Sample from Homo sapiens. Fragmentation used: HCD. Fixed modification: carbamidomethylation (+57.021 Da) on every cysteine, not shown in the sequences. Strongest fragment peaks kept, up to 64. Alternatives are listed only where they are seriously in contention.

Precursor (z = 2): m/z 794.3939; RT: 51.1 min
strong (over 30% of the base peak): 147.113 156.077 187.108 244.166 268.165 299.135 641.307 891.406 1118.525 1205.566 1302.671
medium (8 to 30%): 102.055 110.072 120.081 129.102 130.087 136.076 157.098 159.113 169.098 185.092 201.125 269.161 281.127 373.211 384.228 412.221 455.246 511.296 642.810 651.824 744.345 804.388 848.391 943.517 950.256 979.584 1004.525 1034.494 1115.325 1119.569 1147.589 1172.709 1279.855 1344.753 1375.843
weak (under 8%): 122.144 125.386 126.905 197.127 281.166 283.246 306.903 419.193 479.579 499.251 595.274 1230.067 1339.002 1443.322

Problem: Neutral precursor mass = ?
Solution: 1586.773 Da; that is (m/z − 1.00728) times 2.

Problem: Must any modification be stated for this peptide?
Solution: No modification to report.

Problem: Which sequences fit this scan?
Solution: VSVPSNLSYGEWLH (secure)

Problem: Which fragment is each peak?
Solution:
| m/z | ion |
|---|---|
| 891.406 | y7 |
| 156.077 | y1 |
| 187.108 | b2 |
| 299.135 | internal PSN |
| 268.165 | b3-18 |
| 1118.525 | y9 |
| 1205.566 | y10 |
| 641.307 | y5 |
| 110.072 | imm. H |
| 159.113 | a2 |
| 281.127 | internal PSN-18 |
| 169.098 | b2-18 |
| 136.076 | imm. Y |
| 455.246 | y3 |
| 269.161 | y2 |
| 412.221 | internal PSNL |
| 642.810 | y11-18^2+ |
| 102.055 | imm. E |
| 499.251 | internal PSNLS |

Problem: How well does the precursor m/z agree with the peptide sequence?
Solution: m/z calculated: 794.3937. Resulting error: +0.2 ppm.

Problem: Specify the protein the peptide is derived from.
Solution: Kinectin (KTN1, Q86UP2), residues 1083 to 1096.